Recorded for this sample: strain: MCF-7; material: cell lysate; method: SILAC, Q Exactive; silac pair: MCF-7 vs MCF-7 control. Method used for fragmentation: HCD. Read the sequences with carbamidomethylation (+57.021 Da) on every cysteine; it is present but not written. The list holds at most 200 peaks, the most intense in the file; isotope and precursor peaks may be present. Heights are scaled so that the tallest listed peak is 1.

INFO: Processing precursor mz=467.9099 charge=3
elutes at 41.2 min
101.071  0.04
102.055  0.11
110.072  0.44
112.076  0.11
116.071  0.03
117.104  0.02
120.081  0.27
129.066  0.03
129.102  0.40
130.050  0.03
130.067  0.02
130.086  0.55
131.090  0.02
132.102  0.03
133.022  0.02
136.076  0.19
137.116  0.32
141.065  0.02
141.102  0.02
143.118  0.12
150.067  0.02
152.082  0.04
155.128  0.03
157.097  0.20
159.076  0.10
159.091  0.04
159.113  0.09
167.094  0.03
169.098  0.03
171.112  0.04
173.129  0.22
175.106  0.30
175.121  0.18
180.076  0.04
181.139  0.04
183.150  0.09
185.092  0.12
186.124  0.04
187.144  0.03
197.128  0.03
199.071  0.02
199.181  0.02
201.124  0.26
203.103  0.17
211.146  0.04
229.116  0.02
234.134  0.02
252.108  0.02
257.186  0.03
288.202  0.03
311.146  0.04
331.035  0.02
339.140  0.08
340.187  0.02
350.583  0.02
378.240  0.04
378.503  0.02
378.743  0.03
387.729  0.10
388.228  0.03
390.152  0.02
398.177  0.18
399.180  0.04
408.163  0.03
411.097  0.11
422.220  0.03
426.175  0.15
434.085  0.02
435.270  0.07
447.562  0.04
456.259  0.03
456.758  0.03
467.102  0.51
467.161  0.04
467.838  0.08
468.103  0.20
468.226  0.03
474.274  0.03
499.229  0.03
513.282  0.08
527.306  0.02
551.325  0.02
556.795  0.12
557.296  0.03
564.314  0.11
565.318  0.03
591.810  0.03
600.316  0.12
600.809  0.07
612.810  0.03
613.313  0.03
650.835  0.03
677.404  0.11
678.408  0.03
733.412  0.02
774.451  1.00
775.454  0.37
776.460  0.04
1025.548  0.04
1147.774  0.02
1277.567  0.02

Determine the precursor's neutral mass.
Multiplying (m/z − 1.00728) by 3 gives a neutral mass of 1400.708 Da.

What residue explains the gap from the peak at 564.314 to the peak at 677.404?
The peaks are 113.090 apart, matching leucine or isoleucine (L/I) with residue mass 113.084.

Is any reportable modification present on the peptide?
None to report.

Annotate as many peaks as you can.
102.055 (Imm-E), 110.072 (Imm-H), 120.081 (Imm-F), 175.106 (a(2)), 175.121 (y(1)), 183.150 (internal-PL-CO), 185.092 (b(2)-H2O), 203.103 (b(2)), 211.146 (internal-PL), 252.108 (internal-GGH), 288.202 (y(2)), 339.140 (internal-SGGH), 340.187 (internal-PLE), 387.729 (y(6)²⁺), 388.228 (y(6)²⁺ M+1), 435.270 (y(3)), 456.259 (y(7)²⁺), 456.758 (y(7)²⁺ M+1), 513.282 (y(9)²⁺), 556.795 (y(10)²⁺), 557.296 (y(10)²⁺ M+1), 564.314 (y(4)), 565.318 (y(4) M+1), 591.810 (y(11)-NH3²⁺), 600.316 (y(11)²⁺), 650.835 (y(12)²⁺), 677.404 (y(5)), 678.408 (y(5) M+1), 774.451 (y(6)), 775.454 (y(6) M+1), 776.460 (y(6) M+2), 1025.548 (y(9))

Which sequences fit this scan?
TTSSGGHPLEFLR
ID confidence: secure

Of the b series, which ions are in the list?
b2.

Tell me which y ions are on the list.
y1, y2, y3, y4, y5, y6, y7, y9, y10, y11 and y12.

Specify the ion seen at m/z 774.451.
For m/z 774.451, the assignment is y(6): the last 6 residues (PLEFLR), charge 1+.

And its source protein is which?
UV excision repair protein RAD23 homolog B (RAD23B, P54727), residues 268 to 280.